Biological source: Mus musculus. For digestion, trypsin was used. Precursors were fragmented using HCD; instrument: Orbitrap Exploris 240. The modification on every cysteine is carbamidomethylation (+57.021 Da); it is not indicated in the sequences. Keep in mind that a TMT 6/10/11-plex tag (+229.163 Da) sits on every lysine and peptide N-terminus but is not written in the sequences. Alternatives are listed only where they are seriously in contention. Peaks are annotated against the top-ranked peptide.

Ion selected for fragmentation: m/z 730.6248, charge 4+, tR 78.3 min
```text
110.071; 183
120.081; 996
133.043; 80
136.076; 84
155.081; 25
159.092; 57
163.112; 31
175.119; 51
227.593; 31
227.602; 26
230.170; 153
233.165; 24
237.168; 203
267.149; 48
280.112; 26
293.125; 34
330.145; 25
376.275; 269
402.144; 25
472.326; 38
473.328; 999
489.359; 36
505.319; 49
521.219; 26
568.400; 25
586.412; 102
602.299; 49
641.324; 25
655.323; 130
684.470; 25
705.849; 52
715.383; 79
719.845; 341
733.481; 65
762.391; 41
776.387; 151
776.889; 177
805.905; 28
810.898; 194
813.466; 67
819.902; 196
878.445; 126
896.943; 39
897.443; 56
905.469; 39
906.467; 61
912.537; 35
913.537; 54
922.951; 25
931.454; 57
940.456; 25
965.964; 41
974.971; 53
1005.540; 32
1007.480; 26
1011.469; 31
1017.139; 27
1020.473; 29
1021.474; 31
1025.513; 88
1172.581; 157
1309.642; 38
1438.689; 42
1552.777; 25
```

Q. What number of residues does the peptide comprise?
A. It contains 20 residues.

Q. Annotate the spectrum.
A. 376.28 [y(1)+ +K] | 473.33 [y(2)+ +P] | 237.17 [y(2)++] | 586.41 [y(3)+ +L] | 733.48 [y(4)+ +F] | 602.30 [b(3)+ +DQE] | 715.38 [b(4)+ +L] | 878.45 [b(5)+ +Y] | 1025.51 [b(6)+ +F] | 1172.58 [b(7)+ +F] | 1309.64 [b(8)+ +H] | 655.32 [b(8)++] | 1438.69 [b(9)+ +E] | 719.85 [b(9)++] | 776.39 [b(10)++ +L] | 819.90 [b(11)++ +S] | 896.94 [b(13)++ +PG] | 940.46 [b(14)++ +S] | 1020.47 [b(15)++ +C] | 568.40 [y(3)-H2O+] | 810.90 [b(11)-H2O++] | 931.45 [b(14)-H2O++] | 1011.47 [b(15)-H2O++] | 155.08 [int PG] | 402.14 [int PGSC] | 110.07 [imm H] | 120.08 [imm F] | 133.04 [imm C(cam)] | 136.08 [imm Y] | 230.17 [whole tag] | 776.89 [b(10)++ isotope] | 897.44 [b(13)++ isotope]

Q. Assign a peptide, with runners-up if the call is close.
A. DQELYFFHELSPGSCFFLPK [0.99]